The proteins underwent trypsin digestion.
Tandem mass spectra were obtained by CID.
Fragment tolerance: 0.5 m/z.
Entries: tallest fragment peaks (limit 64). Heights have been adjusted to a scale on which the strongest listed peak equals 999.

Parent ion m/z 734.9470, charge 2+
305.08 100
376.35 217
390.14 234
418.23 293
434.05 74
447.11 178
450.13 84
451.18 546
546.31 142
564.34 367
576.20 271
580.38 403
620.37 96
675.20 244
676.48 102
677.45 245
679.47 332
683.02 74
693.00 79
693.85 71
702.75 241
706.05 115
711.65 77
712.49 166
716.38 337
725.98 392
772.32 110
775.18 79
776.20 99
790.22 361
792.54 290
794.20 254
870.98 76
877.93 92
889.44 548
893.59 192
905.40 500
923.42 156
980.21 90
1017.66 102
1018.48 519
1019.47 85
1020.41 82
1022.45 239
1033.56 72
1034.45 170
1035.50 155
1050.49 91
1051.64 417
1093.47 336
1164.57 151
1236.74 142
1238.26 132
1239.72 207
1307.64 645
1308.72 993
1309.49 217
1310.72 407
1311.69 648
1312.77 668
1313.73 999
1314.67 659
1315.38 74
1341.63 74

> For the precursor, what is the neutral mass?
1467.879 Da; that is (m/z − 1.00728) times 2.

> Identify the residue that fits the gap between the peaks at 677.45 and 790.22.
Gap 112.77: leucine or isoleucine (L/I), residue mass 113.08.

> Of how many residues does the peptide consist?
It has 8 residues.

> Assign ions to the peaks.
889.44  b6
451.18  y1
1018.48  b7
580.38  y2
725.98  parent-H2O²⁺
790.22  b5
1093.47  y7
679.47  y3
792.54  y4
576.20  b3
677.45  b4
1022.45  y6
376.35  b1
893.59  y5
447.11  b2
772.32  b5-H2O
1019.47  b7 isotope
434.05  y1-NH3

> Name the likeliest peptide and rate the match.
(+304.21)-AAETLVEK(+304.21), probability 99%

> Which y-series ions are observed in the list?
y1, y2, y3, y4, y5, y6 and y7.

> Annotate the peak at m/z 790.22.
The peak at m/z 790.22 is assigned to b5, which represents the first 5 residues (AAETL), charge 1+.

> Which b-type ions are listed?
b1, b2, b3, b4, b5, b6 and b7.

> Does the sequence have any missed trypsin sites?
No.